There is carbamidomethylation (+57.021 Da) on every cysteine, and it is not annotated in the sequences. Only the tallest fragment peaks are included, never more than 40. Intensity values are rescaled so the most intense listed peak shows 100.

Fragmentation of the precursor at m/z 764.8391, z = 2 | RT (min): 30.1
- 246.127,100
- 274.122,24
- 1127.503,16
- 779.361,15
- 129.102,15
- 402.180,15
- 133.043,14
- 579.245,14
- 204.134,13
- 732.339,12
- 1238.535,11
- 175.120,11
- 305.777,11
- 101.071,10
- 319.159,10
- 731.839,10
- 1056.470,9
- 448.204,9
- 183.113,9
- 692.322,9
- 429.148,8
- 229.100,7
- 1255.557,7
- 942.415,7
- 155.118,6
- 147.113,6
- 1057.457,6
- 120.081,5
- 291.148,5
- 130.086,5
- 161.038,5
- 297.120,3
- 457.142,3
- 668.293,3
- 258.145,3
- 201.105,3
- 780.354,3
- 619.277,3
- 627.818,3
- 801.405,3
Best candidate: CIQANYSLMEN(+0.98)GK
Reliability: almost certain
Error: -4.0 ppm; Explained intensity: 73%; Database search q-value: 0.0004; Protein match: Apolipoprotein D (APOD, P05090); Precursor neutral mass: 1527.664 Da; Residues whose order the peaks leave open: C1-I2
Fragment annotation:
| m/z | ion |
|---|---|
| 101.071 | imm(Q) |
| 129.102 | y1-H2O |
| 130.086 | y1-NH3 |
| 133.043 | a1 |
| 147.113 | y1 |
| 204.134 | y2 |
| 246.127 | a2 |
| 274.122 | b2 |
| 319.159 | y3 |
| 402.180 | b3 |
| 448.204 | y4 |
| 579.245 | y5 |
| 619.277 | y11-H2O++ |
| 692.322 | y6 |
| 779.361 | y7 |
| 942.415 | y8 |
| 1056.470 | y9 |
| 1127.503 | y10 |
| 1238.535 | y11-NH3 |
| 1255.557 | y11 |

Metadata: Taxonomy: Homo sapiens. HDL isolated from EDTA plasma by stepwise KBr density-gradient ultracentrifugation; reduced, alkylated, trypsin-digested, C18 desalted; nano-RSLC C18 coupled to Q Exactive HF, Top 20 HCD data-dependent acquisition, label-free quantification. Sample conditions: material: HDL from plasma; clinical group: hemodialysis, non-diabetic. Proteins were digested with trypsin.